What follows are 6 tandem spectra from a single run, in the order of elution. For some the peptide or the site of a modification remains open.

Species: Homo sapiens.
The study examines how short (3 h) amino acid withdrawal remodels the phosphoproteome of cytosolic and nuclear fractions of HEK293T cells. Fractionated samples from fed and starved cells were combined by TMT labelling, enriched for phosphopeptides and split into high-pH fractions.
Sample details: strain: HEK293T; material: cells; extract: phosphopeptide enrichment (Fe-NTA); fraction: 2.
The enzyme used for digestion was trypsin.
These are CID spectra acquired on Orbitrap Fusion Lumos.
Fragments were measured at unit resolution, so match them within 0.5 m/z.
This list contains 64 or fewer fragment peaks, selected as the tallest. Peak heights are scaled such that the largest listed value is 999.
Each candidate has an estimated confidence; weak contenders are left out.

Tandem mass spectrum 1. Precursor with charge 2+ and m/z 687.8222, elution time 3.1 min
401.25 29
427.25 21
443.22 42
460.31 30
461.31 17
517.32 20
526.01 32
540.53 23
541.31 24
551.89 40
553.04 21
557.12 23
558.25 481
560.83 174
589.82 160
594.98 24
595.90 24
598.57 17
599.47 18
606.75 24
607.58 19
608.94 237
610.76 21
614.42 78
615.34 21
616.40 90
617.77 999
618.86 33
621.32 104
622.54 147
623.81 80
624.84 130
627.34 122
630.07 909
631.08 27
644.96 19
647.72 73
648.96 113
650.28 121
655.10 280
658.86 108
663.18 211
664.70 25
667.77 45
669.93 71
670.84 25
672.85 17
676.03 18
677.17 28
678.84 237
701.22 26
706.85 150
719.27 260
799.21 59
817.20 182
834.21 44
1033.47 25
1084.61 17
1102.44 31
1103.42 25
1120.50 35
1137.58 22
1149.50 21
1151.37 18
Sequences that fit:
1. (tmt)-GRDSPYQS(ph)R, 35%
2. (tmt)-GRDS(ph)PYQSR, 15%
Peak labels under the best match: 817.20 (y6), 443.22 (b2 +(tmt)-GR), 558.25 (b3 +D), 1033.47 (b7), 719.27 (y6-H3PO4), 541.31 (b3-NH3), 627.34 (b4-H2O), 1102.44 (b8-H3PO4), 551.89 (b8-H3PO4(2+)), 678.84 (p-H2O(2+)), 1103.42 (b8-H3PO4+i)

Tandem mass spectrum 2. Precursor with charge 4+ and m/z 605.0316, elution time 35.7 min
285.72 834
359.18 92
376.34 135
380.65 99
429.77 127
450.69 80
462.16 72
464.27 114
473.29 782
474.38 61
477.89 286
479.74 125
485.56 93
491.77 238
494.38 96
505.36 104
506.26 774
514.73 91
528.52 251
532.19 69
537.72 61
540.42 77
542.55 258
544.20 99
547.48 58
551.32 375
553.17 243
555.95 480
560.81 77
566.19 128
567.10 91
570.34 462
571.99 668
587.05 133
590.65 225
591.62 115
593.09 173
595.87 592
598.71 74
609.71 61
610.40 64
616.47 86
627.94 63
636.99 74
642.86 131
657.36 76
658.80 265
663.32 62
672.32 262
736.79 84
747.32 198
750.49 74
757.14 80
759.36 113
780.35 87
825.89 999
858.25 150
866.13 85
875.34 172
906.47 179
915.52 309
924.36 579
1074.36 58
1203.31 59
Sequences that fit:
1. (tmt)-SAS(ph)SDTSEELNSQDSPPK(tmt), 50%
2. (tmt)-SASS(ph)DTSEELNSQDSPPK(tmt), 35%
3. (tmt)-S(ph)ASSDTSEELNSQDSPPK(tmt), 10%
Peak labels under the best match: 376.34 (y1 +K(tmt)), 473.29 (y2 +P), 570.34 (y3 +P), 285.72 (y3(2+)), 657.36 (y4 +S), 450.69 (y6(2+) +QD), 494.38 (y7(2+) +S), 551.32 (y8(2+) +N), 672.32 (y10(2+) +EL), 736.79 (y11(2+) +E), 780.35 (y12(2+) +S), 757.14 (b5), 858.25 (b6 +T), 1074.36 (b8 +SE), 1203.31 (b9 +E), 658.80 (b10(2+) +L), 759.36 (b12(2+) +NS), 924.36 (b15(2+) +QDS), 359.18 (y1-NH3), 598.71 (y9-H2O(2+)), 663.32 (y10-H2O(2+)), 544.20 (b4-H3PO4), 553.17 (b9-H3PO4(2+)), 609.71 (b10-H3PO4(2+)), 750.49 (b12-H2O(2+)), 875.34 (b15-H3PO4(2+)), 915.52 (b15-H2O(2+)), 474.38 (y2+i)

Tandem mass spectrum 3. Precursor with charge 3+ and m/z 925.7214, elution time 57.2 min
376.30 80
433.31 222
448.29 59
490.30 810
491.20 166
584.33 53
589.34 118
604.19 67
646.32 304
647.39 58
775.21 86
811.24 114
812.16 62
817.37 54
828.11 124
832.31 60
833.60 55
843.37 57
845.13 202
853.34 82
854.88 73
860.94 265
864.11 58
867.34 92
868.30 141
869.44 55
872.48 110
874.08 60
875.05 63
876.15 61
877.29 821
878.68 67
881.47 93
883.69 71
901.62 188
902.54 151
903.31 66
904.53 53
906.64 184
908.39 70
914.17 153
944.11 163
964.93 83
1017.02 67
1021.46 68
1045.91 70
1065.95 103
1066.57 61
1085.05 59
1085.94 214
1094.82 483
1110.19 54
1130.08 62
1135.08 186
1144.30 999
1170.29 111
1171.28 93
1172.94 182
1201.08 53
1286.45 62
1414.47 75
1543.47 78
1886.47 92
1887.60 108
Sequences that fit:
1. (ac)-MAETLPGS(ph)GDS(ph)GPGTASLGPGVAETGTR, 35%
Peak labels: 1144.30 (y12), 1094.82 (y23(2+)), 868.30 (b9-H3PO4), 867.34 (b18-H3PO4(2+)), 1172.94 (b25-H3PO4(2+)), 881.47 (a8), 811.24 (b8-H3PO4 or b17-H3PO4(2+)), 1085.94 (y23-NH3(2+) or y23-H2O(2+))

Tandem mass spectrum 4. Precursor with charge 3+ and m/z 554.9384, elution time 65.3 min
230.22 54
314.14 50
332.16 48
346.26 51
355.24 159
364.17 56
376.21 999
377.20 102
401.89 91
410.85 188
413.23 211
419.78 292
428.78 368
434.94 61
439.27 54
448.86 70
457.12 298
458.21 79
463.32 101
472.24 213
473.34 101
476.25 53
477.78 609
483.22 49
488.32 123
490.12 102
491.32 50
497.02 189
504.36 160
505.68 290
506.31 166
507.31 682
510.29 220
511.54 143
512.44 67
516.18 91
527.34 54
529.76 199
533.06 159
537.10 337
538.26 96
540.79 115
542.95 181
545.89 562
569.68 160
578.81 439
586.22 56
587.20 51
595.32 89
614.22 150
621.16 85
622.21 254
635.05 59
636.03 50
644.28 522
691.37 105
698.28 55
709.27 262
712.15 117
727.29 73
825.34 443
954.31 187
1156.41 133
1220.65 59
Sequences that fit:
1. (tmt)-DS(ph)SLLESDMK(tmt), 60%
2. (tmt)-DSS(ph)LLESDMK(tmt), 40%
Peak labels under the best match: 376.21 (y1 +K(tmt)), 507.31 (y2 +M), 622.21 (y3 +D), 709.27 (y4 +S), 355.24 (y4(2+)), 419.78 (y5(2+) +E), 476.25 (y6(2+) +L), 533.06 (y7(2+) +L), 712.15 (b4), 825.34 (b5 +L), 413.23 (b5(2+)), 954.31 (b6 +E), 477.78 (b6(2+)), 1156.41 (b8 +SD), 578.81 (b8(2+)), 644.28 (b9(2+) +M), 490.12 (y2-NH3), 691.37 (y4-H2O), 410.85 (y5-H2O(2+)), 1220.65 (y9-H3PO4), 614.22 (b4-H3PO4), 727.29 (b5-H3PO4), 364.17 (b5-H3PO4(2+)), 428.78 (b6-H3PO4(2+)), 472.24 (b7-H3PO4(2+)), 529.76 (b8-H3PO4(2+)), 569.68 (b8-H2O(2+)), 595.32 (b9-H3PO4(2+)), 377.20 (y1+i)

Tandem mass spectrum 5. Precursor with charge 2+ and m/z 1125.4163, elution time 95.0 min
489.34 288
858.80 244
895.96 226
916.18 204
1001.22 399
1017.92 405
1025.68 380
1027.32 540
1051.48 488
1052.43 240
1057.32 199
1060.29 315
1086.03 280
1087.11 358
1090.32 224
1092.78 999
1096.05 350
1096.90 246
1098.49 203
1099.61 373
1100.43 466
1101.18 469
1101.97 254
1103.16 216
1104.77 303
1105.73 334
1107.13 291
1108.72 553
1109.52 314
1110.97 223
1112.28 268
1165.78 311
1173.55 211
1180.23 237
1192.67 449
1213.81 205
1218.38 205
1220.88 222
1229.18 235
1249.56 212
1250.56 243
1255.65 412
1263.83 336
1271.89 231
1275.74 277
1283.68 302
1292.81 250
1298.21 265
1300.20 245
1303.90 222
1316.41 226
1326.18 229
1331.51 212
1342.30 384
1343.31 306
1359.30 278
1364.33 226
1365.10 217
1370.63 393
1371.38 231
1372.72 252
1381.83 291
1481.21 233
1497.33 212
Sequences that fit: none found

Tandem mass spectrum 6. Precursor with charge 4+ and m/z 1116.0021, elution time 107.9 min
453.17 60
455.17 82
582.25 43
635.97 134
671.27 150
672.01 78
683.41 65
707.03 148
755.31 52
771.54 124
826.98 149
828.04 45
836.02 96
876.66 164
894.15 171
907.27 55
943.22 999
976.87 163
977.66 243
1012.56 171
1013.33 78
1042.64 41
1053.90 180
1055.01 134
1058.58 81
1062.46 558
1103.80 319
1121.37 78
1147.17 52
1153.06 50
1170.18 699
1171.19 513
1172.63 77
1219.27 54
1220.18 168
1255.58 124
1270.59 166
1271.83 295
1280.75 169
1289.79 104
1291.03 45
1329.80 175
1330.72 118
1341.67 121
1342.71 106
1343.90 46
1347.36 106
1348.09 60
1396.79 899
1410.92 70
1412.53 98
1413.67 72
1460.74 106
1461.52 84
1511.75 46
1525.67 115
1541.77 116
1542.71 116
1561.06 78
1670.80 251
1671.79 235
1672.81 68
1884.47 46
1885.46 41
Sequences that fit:
1. (tmt)-LGLGIDEDEVAAEEPNAAVPDEIPPLEGDEDAS(ph)RM(ox)EEVD, 90%
Modifications: a TMT 6/10/11-plex tag on the N-terminus, phosphorylation on S33 and oxidation on M35 | Molecular formula: C181[13C]4H292N44[15N]O78PS | Mass error: -0.8 ppm | Share of listed intensity explained: 50% | Residues the ladder does not order: L1-I5, D6-D8, E9-V10, P15-A18, P20-I23, P24-E30, D31-D39
Peak labels: 1147.17 (y9), 1884.47 (y16), 1170.18 (y20(2+)), 1219.27 (y21(2+) +V), 1460.74 (y26(2+)), 1561.06 (y28(2+) +AE), 683.41 (b5), 1042.64 (b8 +DED), 1270.59 (b10 +EV), 635.97 (b10(2+)), 1341.67 (b11 +A), 671.27 (b11(2+)), 1412.53 (b12 +A), 707.03 (b12(2+)), 1541.77 (b13 +E), 771.54 (b13(2+)), 1670.80 (b14 +E), 836.02 (b14(2+)), 1012.56 (b18(2+)), 1062.46 (b19(2+) +V), 1511.75 (y28-H3PO4(2+)), 894.15 (y16-H3PO4(2+) or y15(2+)), 943.22 (y16(2+) or y7-H2O), 1347.36 (y24(2+) or y25-H3PO4(2+)), 1342.71 (b11+i), 1413.67 (b12+i), 1542.71 (b13+i), 1671.79 (b14+i), 1885.46 (y16+i)